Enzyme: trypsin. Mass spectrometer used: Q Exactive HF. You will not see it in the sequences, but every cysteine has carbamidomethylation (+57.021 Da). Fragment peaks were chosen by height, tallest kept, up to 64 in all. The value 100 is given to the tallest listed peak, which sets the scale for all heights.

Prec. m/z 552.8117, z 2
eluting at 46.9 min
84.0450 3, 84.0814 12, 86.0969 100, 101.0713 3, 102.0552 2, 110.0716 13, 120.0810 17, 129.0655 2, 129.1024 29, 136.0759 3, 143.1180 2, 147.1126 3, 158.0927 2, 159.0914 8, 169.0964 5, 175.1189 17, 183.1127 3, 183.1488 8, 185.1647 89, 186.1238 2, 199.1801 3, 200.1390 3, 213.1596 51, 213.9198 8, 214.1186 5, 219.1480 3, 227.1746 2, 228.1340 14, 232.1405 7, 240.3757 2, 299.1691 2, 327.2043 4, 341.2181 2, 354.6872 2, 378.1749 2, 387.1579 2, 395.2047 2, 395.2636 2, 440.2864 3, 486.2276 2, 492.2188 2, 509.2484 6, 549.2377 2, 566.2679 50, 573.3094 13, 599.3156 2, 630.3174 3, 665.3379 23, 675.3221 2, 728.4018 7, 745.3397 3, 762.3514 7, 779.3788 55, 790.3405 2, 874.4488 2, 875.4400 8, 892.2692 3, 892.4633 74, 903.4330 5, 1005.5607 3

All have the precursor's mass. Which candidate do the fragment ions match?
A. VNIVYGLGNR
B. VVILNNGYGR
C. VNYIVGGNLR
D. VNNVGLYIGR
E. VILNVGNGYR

E, sequence VILNVGNGYR.

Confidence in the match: confident
Ions assigned: imm. L/I at 86.0969, imm. Y at 136.0759, y1-NH3 at 158.0927, y1 at 175.1189, a2 at 185.1647, internal NV-CO at 186.1238, internal IL-CO at 199.1801, internal LN-CO at 200.1390, b2 at 213.1596, internal NV at 214.1186, internal IL at 227.1746, internal LN at 228.1340, internal LNV at 327.2043, internal ILN at 341.2181, y3-NH3 at 378.1749, y3 at 395.2047, b4 at 440.2864, y4-NH3 at 492.2188, y4 at 509.2484, y5-NH3 at 549.2377, y5 at 566.2679, y6 at 665.3379, y7-NH3 at 762.3514, y7 at 779.3788, y8-NH3 at 875.4400, y8 at 892.4633